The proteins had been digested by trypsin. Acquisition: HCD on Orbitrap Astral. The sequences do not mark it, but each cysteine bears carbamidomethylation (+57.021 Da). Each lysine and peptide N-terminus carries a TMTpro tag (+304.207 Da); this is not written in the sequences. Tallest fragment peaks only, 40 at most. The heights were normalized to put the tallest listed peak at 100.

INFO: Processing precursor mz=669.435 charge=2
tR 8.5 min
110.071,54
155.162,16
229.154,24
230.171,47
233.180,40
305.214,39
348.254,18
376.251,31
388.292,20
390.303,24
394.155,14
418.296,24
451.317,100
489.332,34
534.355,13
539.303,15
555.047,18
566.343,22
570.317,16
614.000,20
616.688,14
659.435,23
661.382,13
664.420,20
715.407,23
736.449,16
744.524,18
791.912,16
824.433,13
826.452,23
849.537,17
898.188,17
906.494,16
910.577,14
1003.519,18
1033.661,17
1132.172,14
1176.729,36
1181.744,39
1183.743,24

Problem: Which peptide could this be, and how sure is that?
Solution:
- ALLGLDK	very strong

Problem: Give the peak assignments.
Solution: y1 at 451.317 | y2 at 566.343 | y4 at 736.449 | y5 at 849.537 | b1 at 376.251 | b2 at 489.332 | b4 at 659.435 | a1 at 348.254 | whole tag at 305.214

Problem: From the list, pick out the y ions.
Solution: y1, y2, y4 and y5.

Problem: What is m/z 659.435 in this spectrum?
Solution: The signal at m/z 659.435 corresponds to b4, namely the first 4 residues (ALLG), charge 1+.

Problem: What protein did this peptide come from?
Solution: Rab11 family-interacting protein 1 (RAB11FIP1, Q6WKZ4), residues 96 to 102.